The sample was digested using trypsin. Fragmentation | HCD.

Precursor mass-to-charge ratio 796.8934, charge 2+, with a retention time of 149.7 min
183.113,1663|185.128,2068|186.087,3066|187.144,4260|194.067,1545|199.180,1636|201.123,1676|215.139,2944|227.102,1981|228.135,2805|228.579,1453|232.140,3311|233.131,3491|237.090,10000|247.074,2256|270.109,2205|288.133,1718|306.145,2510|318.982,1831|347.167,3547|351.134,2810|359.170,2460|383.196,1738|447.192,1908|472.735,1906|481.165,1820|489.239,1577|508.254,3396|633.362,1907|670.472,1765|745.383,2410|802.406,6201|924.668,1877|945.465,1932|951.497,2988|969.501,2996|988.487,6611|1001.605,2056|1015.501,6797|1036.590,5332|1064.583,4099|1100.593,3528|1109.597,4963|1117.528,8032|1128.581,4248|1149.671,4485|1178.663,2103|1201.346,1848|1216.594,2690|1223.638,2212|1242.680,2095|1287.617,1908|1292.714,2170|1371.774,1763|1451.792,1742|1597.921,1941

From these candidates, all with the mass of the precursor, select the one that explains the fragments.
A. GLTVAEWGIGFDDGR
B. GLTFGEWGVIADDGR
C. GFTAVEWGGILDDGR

C: GFTAVEWGGILDDGR. b and y ions matched in the spectrum: 2 for A, 6 for B and 8 for C.

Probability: 90%
Identified fragments: 232.140 = y2, 347.167 = y3, 745.383 = y7, 802.406 = y8, 988.487 = y9, 1117.528 = y10, 1216.594 = y11, 306.145 = b3, 288.133 = b3-H2O, 359.170 = b4-H2O, 228.135 = internal GGI